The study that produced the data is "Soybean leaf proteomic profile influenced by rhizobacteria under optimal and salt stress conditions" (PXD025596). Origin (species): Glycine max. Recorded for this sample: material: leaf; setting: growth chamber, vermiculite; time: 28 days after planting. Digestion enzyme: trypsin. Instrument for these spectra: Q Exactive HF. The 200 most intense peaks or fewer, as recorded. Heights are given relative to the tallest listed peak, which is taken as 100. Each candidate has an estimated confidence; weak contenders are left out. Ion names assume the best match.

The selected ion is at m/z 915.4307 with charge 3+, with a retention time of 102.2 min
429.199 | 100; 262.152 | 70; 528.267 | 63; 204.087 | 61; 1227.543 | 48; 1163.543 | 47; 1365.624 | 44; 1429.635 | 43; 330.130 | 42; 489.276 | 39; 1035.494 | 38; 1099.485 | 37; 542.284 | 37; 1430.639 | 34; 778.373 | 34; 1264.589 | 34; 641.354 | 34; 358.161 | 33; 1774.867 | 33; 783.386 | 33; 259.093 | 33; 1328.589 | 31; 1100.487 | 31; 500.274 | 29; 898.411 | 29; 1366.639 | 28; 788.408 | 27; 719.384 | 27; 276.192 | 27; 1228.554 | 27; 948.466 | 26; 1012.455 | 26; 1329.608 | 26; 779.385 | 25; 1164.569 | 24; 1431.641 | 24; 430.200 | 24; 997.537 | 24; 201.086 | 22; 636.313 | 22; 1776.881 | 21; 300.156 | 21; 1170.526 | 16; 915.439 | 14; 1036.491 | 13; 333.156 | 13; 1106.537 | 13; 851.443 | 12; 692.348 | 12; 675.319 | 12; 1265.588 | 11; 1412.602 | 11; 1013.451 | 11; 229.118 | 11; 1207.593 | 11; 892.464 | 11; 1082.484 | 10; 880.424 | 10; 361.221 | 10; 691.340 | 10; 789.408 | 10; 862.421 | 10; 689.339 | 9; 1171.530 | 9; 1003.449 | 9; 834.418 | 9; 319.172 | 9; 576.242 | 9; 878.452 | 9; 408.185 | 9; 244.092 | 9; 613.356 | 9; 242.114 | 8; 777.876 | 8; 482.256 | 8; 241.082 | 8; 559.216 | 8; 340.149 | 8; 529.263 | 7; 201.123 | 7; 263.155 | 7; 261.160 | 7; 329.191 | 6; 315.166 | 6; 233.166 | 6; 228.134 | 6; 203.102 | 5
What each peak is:
ion	m/z
y2 +SR	262.152
y3 +V	361.221
y4 +Q	489.276
y5 +M[Oxidation]	636.313
y6 +F	783.386
y7 +D	898.411
y8 +N	1012.455
y9 +S	1099.485
y10 +A	1170.526
y11 +G	1227.543
y12 +T	1328.589
y13 +T	1429.635
b3 +VAE	300.156
b4 +E	429.199
b5 +V	528.267
b6 +I	641.354
y6-64	719.384
y7-64	834.418
y9-64	1035.494
y11-64	1163.543
y12-64	1264.589
y13-17	1412.602
a5	500.274
a6	613.356
p(3+)	915.439
internal-AE	201.086
internal-VT	201.123
internal-TT	203.102
internal-QV	228.134
internal-EV	229.118
internal-IF-28	233.166
internal-EE-18	241.082
internal-EN	244.092
internal-EE	259.093
internal-IF	261.160
internal-NVT	315.166
internal-AEE	330.130
internal-FGQ	333.156
internal-EEV-18	340.149
internal-EEV	358.161
y2+i	263.155
b4+i	430.200
y8+i	1013.451
y9-64+i	1036.491
y9+i	1100.487
y10+i	1171.530
y11+i	1228.554
y12-64+i	1265.588
y13+i	1430.639
y13+2i	1431.641
Leading candidate: VAEEVIFGQENVTTGASNDFM[Oxidation]QVSR [high]
Modified residues: oxidation on M21
Chemical formula: C116H182N32O43S
Calculated mass: 2743.2759 Da
Explained intensity: 65%